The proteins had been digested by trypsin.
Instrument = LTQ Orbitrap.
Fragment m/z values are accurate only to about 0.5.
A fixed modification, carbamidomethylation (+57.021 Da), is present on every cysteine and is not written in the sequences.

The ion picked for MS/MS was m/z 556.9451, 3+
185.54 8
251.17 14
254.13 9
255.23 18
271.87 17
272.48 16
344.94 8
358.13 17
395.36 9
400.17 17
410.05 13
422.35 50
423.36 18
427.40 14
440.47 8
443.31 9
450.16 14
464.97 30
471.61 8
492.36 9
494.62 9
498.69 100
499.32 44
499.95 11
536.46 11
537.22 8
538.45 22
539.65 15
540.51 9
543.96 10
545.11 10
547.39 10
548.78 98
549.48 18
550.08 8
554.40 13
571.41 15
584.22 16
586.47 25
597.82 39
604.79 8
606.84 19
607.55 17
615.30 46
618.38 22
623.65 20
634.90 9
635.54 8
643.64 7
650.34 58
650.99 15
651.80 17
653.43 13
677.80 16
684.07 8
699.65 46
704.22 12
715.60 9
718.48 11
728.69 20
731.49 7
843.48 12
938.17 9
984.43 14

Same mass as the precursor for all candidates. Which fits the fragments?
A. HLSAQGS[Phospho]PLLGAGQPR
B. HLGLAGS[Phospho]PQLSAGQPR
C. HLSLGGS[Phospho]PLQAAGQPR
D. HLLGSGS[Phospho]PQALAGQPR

B
Matched b and y ions stand at 9 for A, 12 for B, 8 for C and 8 for D.

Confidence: 99%
Peak annotations: 650.34 b14-H3PO4²⁺ | 422.35 b9-H3PO4²⁺ | 699.65 b14²⁺ | 615.30 y6 | 597.82 b12-H2O²⁺ | 586.47 b13-H3PO4²⁺ | 618.38 b7-H3PO4 | 606.84 b12²⁺ | 549.48 b6 | 400.17 y3 | 571.41 b11²⁺ | 251.17 b2 | 843.48 b9-H3PO4 | 254.13 y2-H2O | 492.36 b5 | 635.54 b13²⁺ | 471.61 b9²⁺